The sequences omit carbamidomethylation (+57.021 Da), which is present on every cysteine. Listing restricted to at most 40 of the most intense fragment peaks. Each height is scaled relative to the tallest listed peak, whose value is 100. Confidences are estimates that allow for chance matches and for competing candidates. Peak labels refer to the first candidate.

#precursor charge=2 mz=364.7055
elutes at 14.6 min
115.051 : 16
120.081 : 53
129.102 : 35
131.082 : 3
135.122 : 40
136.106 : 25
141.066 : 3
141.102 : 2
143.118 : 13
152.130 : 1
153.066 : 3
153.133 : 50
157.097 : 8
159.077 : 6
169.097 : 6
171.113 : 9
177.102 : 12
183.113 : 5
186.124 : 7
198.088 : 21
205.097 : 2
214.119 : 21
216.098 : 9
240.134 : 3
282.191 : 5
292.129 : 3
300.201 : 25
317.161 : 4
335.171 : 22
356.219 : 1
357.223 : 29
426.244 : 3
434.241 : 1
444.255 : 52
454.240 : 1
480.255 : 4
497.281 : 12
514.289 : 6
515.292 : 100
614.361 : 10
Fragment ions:
153.133	y1 +K(+6.02)
300.201	y2 +F
357.223	y3 +G
444.255	y4 +S
515.292	y5 +A
614.361	y6 +V
115.051	b2 +GG
214.119	b3 +V
135.122	y1-H2O
136.106	y1-NH3
282.191	y2-H2O
426.244	y4-H2O
497.281	y5-H2O
186.124	a3
129.102	internal-GV-CO
131.082	internal-AS-CO
141.066	internal-AS-H2O
143.118	internal-VA-CO
157.097	internal-GV
159.077	internal-AS
171.113	internal-VA
177.102	internal-GF-CO
198.088	internal-ASG-H2O
205.097	internal-GF
216.098	internal-ASG
292.129	internal-SGF
120.081	Imm-F
Proposed sequence: GGVASGFK(+6.02)
ID confidence: confident
Not ruled out: none
Modified residues: a heavy SILAC label on K8
Formula: C26[13C]6H51N9O10
Precursor error: +0.6 ppm
Explained intensity: 91%
Neutral mass: 727.396 Da

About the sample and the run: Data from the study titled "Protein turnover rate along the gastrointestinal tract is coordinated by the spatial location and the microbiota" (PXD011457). Organism(s): Mus musculus. Conditions of this sample: treatment: germ-free. Proteins were subjected to digestion with trypsin. The fragmentation method was HCD.